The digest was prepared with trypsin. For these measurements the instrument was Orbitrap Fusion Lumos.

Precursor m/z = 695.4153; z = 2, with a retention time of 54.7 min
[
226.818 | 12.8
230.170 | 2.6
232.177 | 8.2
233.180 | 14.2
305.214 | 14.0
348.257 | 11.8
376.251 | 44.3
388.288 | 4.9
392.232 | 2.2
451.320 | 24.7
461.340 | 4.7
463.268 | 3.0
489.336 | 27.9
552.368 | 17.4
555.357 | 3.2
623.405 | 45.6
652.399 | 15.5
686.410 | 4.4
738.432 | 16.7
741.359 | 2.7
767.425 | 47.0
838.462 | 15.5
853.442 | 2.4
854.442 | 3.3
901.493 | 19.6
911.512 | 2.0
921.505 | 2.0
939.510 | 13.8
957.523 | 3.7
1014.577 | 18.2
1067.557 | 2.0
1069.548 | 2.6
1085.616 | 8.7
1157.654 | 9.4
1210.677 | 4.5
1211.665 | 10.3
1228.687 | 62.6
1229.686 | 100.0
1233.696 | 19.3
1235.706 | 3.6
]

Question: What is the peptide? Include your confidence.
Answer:
  (tmtpro)-ALYDATK(tmtpro) (secure)

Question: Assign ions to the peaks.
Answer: [(767.425, "b4"), (623.405, "y3"), (376.251, "b1"), (489.336, "b2"), (451.320, "y1"), (901.493, "y5"), (1014.577, "y6"), (552.368, "y2"), (738.432, "y4"), (652.399, "b3"), (838.462, "b5"), (305.214, "whole tag"), (939.510, "b6"), (348.257, "a1"), (461.340, "a2"), (686.410, "precursor-H2O 2+"), (911.512, "a6"), (921.505, "b6-H2O")]

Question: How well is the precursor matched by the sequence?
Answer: The theoretical value, m/z 695.4153, yields a relative error of 0.0 ppm.